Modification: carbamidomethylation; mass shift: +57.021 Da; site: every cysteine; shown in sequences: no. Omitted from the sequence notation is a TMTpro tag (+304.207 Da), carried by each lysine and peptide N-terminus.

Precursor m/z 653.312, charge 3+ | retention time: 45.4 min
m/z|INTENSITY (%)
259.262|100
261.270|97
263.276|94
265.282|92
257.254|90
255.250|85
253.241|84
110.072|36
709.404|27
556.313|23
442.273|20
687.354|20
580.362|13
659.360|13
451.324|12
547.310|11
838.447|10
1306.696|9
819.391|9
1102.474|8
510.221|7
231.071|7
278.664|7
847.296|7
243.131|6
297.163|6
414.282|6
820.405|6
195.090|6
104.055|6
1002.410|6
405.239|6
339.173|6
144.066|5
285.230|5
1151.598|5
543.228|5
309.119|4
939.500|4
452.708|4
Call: HNMCGDTEEEK - secure, 99%
Formula: C67[13C]14H130N18[15N]4O29S2
Intensity explained: 23%
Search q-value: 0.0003
Precursor neutral mass: 1956.914 Da
Assigned peaks: {"imm(H)": 110.072, "y3": 709.404, "b2": 556.313, "b1": 442.273, "b3": 687.354, "y2": 580.362, "a3": 659.360, "y1": 451.324, "y4": 838.447, "b7-H2O": 1102.474, "b6++": 510.221, "b2++": 278.664, "a1": 414.282, "imm(M)": 104.055, "b6-NH3": 1002.410, "y5": 939.500, "b5++": 452.708}

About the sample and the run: This one is from Cricetulus griseus. Conditions of this sample: run type: fraction series; strain: CHO-K1 GS; material: cells; extract: tryptic peptides, high pH reversed-phase fraction; fraction: fraction 1. Digestion was done with trypsin. Instrument = timsTOF Pro.